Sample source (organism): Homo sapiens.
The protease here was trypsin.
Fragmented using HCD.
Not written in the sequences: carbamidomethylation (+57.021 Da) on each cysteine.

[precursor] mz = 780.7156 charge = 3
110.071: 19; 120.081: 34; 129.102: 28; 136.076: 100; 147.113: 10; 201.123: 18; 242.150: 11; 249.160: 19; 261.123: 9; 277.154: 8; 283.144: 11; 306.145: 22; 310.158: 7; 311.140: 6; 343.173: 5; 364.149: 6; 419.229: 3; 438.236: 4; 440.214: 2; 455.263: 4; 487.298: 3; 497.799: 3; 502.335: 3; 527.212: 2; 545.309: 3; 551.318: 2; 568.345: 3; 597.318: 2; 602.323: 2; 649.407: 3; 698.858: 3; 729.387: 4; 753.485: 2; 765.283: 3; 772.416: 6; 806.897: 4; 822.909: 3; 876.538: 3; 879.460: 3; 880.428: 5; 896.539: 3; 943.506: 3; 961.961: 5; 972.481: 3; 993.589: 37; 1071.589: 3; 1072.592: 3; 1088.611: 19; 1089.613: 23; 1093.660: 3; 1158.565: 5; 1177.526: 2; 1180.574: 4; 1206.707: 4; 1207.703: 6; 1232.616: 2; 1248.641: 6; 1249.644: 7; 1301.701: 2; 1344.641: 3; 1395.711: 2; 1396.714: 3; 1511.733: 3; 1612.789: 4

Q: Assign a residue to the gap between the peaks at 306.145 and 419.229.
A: The two peaks differ by 113.084; this matches leucine or isoleucine (L/I), residue mass 113.084.

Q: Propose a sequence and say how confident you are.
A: AAYIYFTDFCPDNLFNKIK (prob. 99%)

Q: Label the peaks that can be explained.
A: 120.081 -> immonium F | 129.102 -> y1-H2O | 136.076 -> immonium Y | 147.113 -> y1 | 306.145 -> b3 | 364.149 -> internal FTD | 419.229 -> b4 | 440.214 -> internal PDNL | 502.335 -> y4 | 527.212 -> internal YFTD | 649.407 -> y5 | 876.538 -> y7 | 1071.589 -> y9-NH3 | 1072.592 -> y9-NH3 13C | 1088.611 -> y9 | 1089.613 -> y9 13C | 1248.641 -> y10 | 1249.644 -> y10 13C | 1395.711 -> y11 | 1396.714 -> y11 13C

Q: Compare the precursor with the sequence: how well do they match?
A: The error is -2.0 ppm relative to the theoretical m/z of 780.7172.

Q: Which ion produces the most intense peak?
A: It is immonium Y at m/z 136.076: the immonium ion of tyrosine.

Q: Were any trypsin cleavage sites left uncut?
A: Missed cleavage count: 1; located after K17.

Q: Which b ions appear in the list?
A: b3 and b4.